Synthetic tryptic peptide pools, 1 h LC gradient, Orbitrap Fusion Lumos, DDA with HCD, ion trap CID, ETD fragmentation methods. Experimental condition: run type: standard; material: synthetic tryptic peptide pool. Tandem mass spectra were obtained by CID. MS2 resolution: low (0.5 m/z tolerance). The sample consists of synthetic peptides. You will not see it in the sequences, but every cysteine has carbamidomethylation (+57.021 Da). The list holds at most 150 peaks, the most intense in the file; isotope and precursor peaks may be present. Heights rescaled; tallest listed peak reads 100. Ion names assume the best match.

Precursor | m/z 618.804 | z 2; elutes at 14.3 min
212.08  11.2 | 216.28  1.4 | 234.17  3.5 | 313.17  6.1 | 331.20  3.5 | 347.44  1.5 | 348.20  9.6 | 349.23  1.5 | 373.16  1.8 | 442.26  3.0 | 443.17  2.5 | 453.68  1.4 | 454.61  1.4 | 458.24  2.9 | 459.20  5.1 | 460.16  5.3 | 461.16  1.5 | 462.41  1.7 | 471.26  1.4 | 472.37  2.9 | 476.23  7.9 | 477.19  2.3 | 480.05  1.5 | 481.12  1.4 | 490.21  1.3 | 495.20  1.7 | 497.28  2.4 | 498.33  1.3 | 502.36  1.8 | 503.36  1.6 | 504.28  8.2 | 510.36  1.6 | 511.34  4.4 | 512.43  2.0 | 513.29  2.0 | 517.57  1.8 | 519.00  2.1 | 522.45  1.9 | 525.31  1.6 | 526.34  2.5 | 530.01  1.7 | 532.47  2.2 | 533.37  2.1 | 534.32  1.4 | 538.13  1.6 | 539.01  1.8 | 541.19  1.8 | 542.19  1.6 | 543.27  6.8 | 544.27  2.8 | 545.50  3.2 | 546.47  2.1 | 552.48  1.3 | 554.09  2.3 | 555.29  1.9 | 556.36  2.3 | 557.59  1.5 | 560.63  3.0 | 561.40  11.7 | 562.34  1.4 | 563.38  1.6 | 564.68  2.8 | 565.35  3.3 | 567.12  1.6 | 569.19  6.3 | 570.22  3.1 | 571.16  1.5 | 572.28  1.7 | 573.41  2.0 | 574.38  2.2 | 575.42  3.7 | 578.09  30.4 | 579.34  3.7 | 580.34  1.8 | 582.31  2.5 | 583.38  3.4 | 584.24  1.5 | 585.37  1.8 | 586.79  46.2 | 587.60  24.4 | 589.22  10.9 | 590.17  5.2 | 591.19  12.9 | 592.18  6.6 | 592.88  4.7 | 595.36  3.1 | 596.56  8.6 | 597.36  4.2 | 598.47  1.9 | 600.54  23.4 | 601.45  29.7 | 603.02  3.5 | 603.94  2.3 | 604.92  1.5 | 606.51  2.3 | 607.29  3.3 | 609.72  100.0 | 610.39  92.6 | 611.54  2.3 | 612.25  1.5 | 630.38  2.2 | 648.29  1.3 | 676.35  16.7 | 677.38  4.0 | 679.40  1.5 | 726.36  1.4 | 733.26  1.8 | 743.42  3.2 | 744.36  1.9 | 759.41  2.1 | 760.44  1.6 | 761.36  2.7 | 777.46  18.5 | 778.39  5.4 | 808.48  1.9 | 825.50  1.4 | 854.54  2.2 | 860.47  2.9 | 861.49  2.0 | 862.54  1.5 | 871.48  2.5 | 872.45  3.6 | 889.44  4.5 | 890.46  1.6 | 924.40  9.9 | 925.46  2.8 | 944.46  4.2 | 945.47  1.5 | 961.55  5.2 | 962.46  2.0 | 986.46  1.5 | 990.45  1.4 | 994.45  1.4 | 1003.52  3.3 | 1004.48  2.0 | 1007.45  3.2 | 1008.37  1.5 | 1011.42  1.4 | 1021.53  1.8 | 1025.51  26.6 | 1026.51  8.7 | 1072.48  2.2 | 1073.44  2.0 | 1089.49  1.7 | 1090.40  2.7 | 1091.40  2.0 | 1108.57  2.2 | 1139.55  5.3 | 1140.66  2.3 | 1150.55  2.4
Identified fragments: 234.17 = y(2); 348.20 = y(3); 476.23 = y(4); 589.22 = y(5); 676.35 = y(6); 777.46 = y(7); 924.40 = y(8); 1025.51 = y(9); 1139.55 = y(10); 212.08 = b(2); 313.17 = b(3); 460.16 = b(4); 761.36 = b(7); 889.44 = b(8); 1003.52 = b(9); 1090.40 = b(10); 331.20 = y(3)-NH3; 458.24 = y(4)-H2O; 459.20 = y(4)-NH3; 759.41 = y(7)-H2O; 1007.45 = y(9)-H2O; 504.28 = y(9)-H2O++; 442.26 = b(4)-H2O; 543.27 = b(5)-H2O; 743.42 = b(7)-H2O; 871.48 = b(8)-H2O; 872.45 = b(8)-NH3; 1072.48 = b(10)-H2O; 561.40 = y(10)-H2O++ or b(5); 609.72 = p-H2O++; 461.16 = b(4) isotope; 477.19 = y(4) isotope; 590.17 = y(5) isotope; 677.38 = y(6) isotope; 778.39 = y(7) isotope; 890.46 = b(8) isotope; 925.46 = y(8) isotope; 1004.48 = b(9) isotope; 1008.37 = y(9)-H2O isotope; 1026.51 = y(9) isotope; 1091.40 = b(10) isotope; 1140.66 = y(10) isotope
Call: PNTM(ox)TSLQNSK (0.99)
Chemical formula: C49H85N15O20S
Bonds covered: 10 of 10
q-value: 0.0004
Measured neutral mass: 1235.593 Da